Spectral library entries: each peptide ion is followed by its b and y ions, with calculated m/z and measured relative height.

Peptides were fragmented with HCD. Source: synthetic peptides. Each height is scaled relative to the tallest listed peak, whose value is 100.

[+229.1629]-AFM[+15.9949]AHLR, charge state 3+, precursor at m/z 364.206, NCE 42
175.119 55 = y1 | 213.135 24 = y3++ | 248.653 2 = y4++ | 288.203 49 = y2 | 301.207 100 = b1 |
425.262 22 = y3 | 448.276 60 = b2 | 496.299 12 = y4 | 595.311 2 = b3

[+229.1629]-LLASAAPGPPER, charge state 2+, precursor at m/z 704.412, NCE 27
175.119 37 = y1 | 343.254 100 = b1 | 456.338 60 = b2 | 498.267 6 = y4 | 527.375 28 = b3 |
555.289 3 = y5 | 614.407 14 = b4 | 652.341 39 = y6 | 685.445 22 = b5 | 723.378 16 = y7 |
756.482 57 = b6 | 794.416 9 = y8 | 881.448 18 = y9 | 910.556 11 = b8 | 952.485 27 = y10 |
1065.569 32 = y11

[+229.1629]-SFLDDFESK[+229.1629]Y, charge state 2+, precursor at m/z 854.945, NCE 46
317.202 100 = b1 | 464.271 63 = b2 | 539.339 17 = y2 | 577.355 22 = b3 | 626.371 25 = y3 |
692.382 58 = b4 | 755.414 7 = y4 | 807.409 96 = b5 | 902.482 14 = y5 | 954.477 11 = b6 |
1017.509 5 = y6 | 1083.520 13 = b7

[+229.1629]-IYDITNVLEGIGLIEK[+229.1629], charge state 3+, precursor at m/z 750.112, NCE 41
343.254 17 = b1 | 376.276 60 = y1 | 505.318 92 = y2 | 506.318 21 = b2 | 618.402 50 = y3 |
621.345 87 = b3 | 731.486 24 = y4 | 734.429 46 = b4 | 788.508 63 = y5 | 835.476 33 = b5 |
901.592 5 = y6 | 949.519 100 = b6 | 958.613 13 = y7 | 1048.588 44 = b7 | 1087.656 8 = y8 |
1161.672 8 = b8 | 1347.736 8 = b10

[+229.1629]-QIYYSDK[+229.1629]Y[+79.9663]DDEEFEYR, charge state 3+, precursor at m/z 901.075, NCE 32
175.119 53 = y1 | 338.182 100 = y2 | 358.229 57 = b1 | 471.313 39 = b2 | 614.293 25 = y4 |
634.376 27 = b3 | 678.882 12 = b7++ | 743.336 16 = y5 | 797.440 16 = b4 | 851.864 74 = y10++ |
857.910 59 = b9++ | 872.378 50 = y6 | 884.472 13 = b5 | 915.424 69 = b10++ | 979.945 18 = b11++ |
987.405 41 = y7 | 999.498 45 = b6 | 1044.466 28 = b12++ | 1115.956 18 = y14++ | 1118.000 14 = b13++ |
1172.498 20 = y15++ | 1182.522 42 = b14++ | 1264.053 19 = b15++

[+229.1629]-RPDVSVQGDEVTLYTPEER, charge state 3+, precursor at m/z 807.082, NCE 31
175.119 77 = y1 | 299.679 33 = b3++ | 304.162 22 = y2 | 392.729 10 = b5++ | 442.264 11 = b6++ |
506.293 31 = b7++ | 530.257 22 = y4 | 592.317 87 = b9++ | 598.351 18 = b3 | 631.305 30 = y5 |
656.838 100 = b10++ | 706.373 51 = b11++ | 756.896 41 = b12++ | 794.368 59 = y6 | 813.438 31 = b13++ |
894.970 11 = b14++ | 907.452 48 = y7 | 1008.500 77 = y8 | 1107.568 21 = y9 | 1183.627 13 = b9 |
1236.611 23 = y10 | 1312.669 13 = b10 | 1408.659 14 = y12

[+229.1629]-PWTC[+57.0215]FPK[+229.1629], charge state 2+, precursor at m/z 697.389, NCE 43
327.223 4 = b1 | 376.276 28 = y1 | 473.328 100 = y2 | 513.302 20 = b2 | 614.350 18 = b3 |
620.397 12 = y3 | 774.381 16 = b4 | 780.428 8 = y4 | 881.475 6 = y5 | 921.449 6 = b5 |
1067.555 1 = y6

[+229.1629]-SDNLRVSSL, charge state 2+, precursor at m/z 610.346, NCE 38
132.102 16 = y1 | 219.134 41 = y2 | 306.166 10 = y3 | 317.202 20 = b1 | 394.735 4 = y7++ |
408.232 84 = b5++ | 432.229 94 = b2 | 457.766 10 = b6++ | 501.283 18 = b7++ | 544.799 39 = b8++ |
546.272 100 = b3 | 561.336 10 = y5 | 659.356 41 = b4 | 674.420 10 = y6 | 788.462 65 = y7 |
903.489 10 = y8

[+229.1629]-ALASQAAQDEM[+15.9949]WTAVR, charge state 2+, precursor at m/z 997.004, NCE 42
175.119 50 = y1 | 274.187 7 = y2 | 301.207 100 = b1 | 345.224 29 = y3 | 414.291 64 = b2 |
446.272 9 = y4 | 485.328 45 = b3 | 572.361 24 = b4 | 632.352 13 = y5 | 700.419 27 = b5 |
771.456 24 = b6 | 842.493 15 = b7 | 970.552 5 = b8 | 1085.579 9 = b9 | 1214.621 5 = b10

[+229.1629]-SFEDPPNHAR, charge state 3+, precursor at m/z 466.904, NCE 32
175.119 6 = y1 | 192.111 1 = y3++ | 246.156 3 = y2 | 297.659 22 = y5++ | 317.202 5 = b1 |
346.185 60 = y6++ | 383.215 6 = y3 | 464.271 13 = b2 | 497.258 15 = y4 | 577.277 8 = b8++ |
593.313 18 = b3 | 594.311 77 = y5 | 691.363 11 = y6 | 708.340 100 = b4 | 805.393 2 = b5

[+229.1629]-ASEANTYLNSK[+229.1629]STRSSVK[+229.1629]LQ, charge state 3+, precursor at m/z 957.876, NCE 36
147.076 14 = y1 | 301.207 100 = b1 | 388.239 48 = b2 | 517.282 90 = b3 | 523.830 5 = y7++ |
574.353 10 = y8++ | 588.319 43 = b4 | 617.418 33 = y3 | 617.869 10 = y9++ | 702.362 38 = b5 |
840.014 38 = y11++ | 890.551 29 = y6 | 897.036 14 = y12++ | 953.578 10 = y13++ | 966.473 29 = b7 |
991.539 14 = b14++ | 1035.110 19 = y14++ | 1078.571 10 = b16++ | 1079.557 24 = b8 | 1085.633 14 = y15++ |
1128.105 14 = b17++ | 1142.655 19 = y16++ | 1178.173 29 = y17++ | 1193.600 14 = b9 | 1234.732 14 = y9 |
1242.695 10 = y18++ | 1286.211 43 = y19++